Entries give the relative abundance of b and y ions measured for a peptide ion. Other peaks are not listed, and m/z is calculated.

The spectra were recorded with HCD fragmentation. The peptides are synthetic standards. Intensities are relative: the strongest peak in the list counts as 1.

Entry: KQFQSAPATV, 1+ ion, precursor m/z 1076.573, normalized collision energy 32
mz = 219.1339; i = 0.07; assignment = y2
mz = 257.1608; i = 0.09; assignment = b2
mz = 387.2238; i = 0.46; assignment = y4
mz = 404.2292; i = 0.10; assignment = b3
mz = 458.2609; i = 0.10; assignment = y5
mz = 532.2878; i = 0.13; assignment = b4
mz = 619.3198; i = 0.18; assignment = b5
mz = 690.3569; i = 1.00; assignment = b6
mz = 787.4097; i = 0.04; assignment = b7
mz = 820.4199; i = 0.04; assignment = y8
mz = 858.4468; i = 0.13; assignment = b8
mz = 959.4945; i = 0.12; assignment = b9

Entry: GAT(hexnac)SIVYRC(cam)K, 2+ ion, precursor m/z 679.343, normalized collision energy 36
mz = 129.0659; i = 0.09; assignment = b2
mz = 147.1128; i = 0.02; assignment = y1
mz = 307.1435; i = 0.19; assignment = y2
mz = 363.1918; i = 0.09; assignment = y5^2
mz = 419.7338; i = 0.09; assignment = y6^2
mz = 463.2446; i = 0.36; assignment = y3
mz = 626.3079; i = 0.60; assignment = y4
mz = 725.3763; i = 1.00; assignment = y5
mz = 838.4604; i = 0.39; assignment = y6
mz = 925.4924; i = 0.42; assignment = y7

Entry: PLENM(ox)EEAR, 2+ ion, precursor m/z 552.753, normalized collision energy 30
mz = 175.1190; i = 0.10; assignment = y1
mz = 211.1441; i = 0.56; assignment = b2
mz = 246.1561; i = 0.31; assignment = y2
mz = 340.1867; i = 0.22; assignment = b3
mz = 375.1987; i = 0.10; assignment = y3
mz = 383.1634; i = 0.03; assignment = y6^2
mz = 454.2296; i = 0.07; assignment = b4
mz = 504.2412; i = 0.22; assignment = y4
mz = 601.2650; i = 0.02; assignment = b5
mz = 651.2767; i = 0.11; assignment = y5
mz = 730.3076; i = 0.03; assignment = b6
mz = 765.3196; i = 0.43; assignment = y6
mz = 859.3502; i = 0.07; assignment = b7
mz = 894.3622; i = 1.00; assignment = y7
mz = 1007.4462; i = 0.42; assignment = y8

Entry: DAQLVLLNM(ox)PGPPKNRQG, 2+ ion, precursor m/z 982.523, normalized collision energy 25
mz = 315.1299; i = 0.05; assignment = b3
mz = 360.1990; i = 0.01; assignment = y3
mz = 428.2140; i = 0.10; assignment = b4
mz = 474.2419; i = 0.04; assignment = y4
mz = 527.2824; i = 0.09; assignment = b5
mz = 640.3665; i = 0.08; assignment = b6
mz = 662.8431; i = 0.02; assignment = y12^2
mz = 719.3852; i = 0.05; assignment = y13^2
mz = 753.4505; i = 0.04; assignment = b7
mz = 768.9194; i = 0.02; assignment = y14^2
mz = 796.4424; i = 0.05; assignment = y7
mz = 825.4614; i = 0.02; assignment = y15^2
mz = 867.4935; i = 0.03; assignment = b8
mz = 880.9774; i = 0.04; assignment = b16^2
mz = 889.4907; i = 0.02; assignment = y16^2
mz = 925.0093; i = 0.07; assignment = y17^2
mz = 945.0067; i = 0.04; assignment = b17^2
mz = 950.5167; i = 1.00; assignment = y9
mz = 1014.5289; i = 0.08; assignment = b9
mz = 1097.5520; i = 0.03; assignment = y10
mz = 1211.5950; i = 0.06; assignment = y11
mz = 1324.6791; i = 0.04; assignment = y12
mz = 1437.7631; i = 0.04; assignment = y13

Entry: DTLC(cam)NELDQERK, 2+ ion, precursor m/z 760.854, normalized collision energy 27
mz = 147.1128; i = 0.09; assignment = y1
mz = 217.0819; i = 0.33; assignment = b2
mz = 303.2139; i = 0.34; assignment = y2
mz = 330.1660; i = 0.21; assignment = b3
mz = 432.2565; i = 0.11; assignment = y3
mz = 490.1966; i = 0.15; assignment = b4
mz = 516.2595; i = 0.05; assignment = y8^2
mz = 560.3151; i = 0.79; assignment = y4
mz = 596.2748; i = 0.76; assignment = y9^2
mz = 604.2396; i = 0.06; assignment = b5
mz = 652.8168; i = 1.00; assignment = y10^2
mz = 675.3420; i = 0.52; assignment = y5
mz = 687.8013; i = 0.03; assignment = b11^2
mz = 703.3406; i = 0.76; assignment = y11^2
mz = 733.2821; i = 0.24; assignment = b6
mz = 788.4261; i = 0.57; assignment = y6
mz = 846.3662; i = 0.09; assignment = b7
mz = 917.4687; i = 0.36; assignment = y7
mz = 961.3931; i = 0.13; assignment = b8
mz = 1031.5116; i = 0.72; assignment = y8
mz = 1191.5422; i = 0.79; assignment = y9
mz = 1218.4943; i = 0.05; assignment = b10
mz = 1304.6263; i = 0.12; assignment = y10
mz = 1374.5955; i = 0.08; assignment = b11